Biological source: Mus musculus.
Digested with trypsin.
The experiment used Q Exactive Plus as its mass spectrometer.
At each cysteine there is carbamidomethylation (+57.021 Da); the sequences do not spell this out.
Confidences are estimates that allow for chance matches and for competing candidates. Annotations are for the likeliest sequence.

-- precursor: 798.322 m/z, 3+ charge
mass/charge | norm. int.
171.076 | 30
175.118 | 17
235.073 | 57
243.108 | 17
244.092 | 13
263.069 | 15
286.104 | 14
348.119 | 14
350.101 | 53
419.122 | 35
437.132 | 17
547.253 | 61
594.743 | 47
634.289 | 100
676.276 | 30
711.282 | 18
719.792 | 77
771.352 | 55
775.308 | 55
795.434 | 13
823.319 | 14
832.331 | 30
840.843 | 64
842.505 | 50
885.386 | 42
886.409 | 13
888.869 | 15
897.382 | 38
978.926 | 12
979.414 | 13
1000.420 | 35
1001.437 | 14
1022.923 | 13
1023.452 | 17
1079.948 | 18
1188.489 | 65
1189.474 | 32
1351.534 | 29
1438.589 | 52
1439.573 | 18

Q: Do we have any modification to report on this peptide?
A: Yes, this peptide has oxidation on M2.

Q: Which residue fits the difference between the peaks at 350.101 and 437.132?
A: The match is serine (S): gap 87.031, residue mass 87.032.

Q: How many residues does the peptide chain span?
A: It has 23 residues.

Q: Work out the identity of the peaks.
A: b2-CH4SO (171.076), y1 (175.118), b2 (235.073), internal NQ (243.108), internal M(ox)D (263.069), b3-CH4SO (286.104), b3 (350.101), b4-H2O (419.122), b4 (437.132), y7 (547.253), y13++ (594.743), y8 (634.289), y14++ (676.276), y15-NH3++ (711.282), y15++ (719.792), y9 (771.352), y16-NH3++ (775.308), y17-NH3++ (832.331), y17++ (840.843), y10 (885.386), y18-NH3++ (888.869), y18++ (897.382), y19++ (978.926), y11 (1000.420), y21++ (1079.948), y13 (1188.489), y14 (1351.534), y15 (1438.589)

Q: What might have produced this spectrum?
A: SM(ox)DSYLNQSYGMDNHSGGGGGSR, probability 99%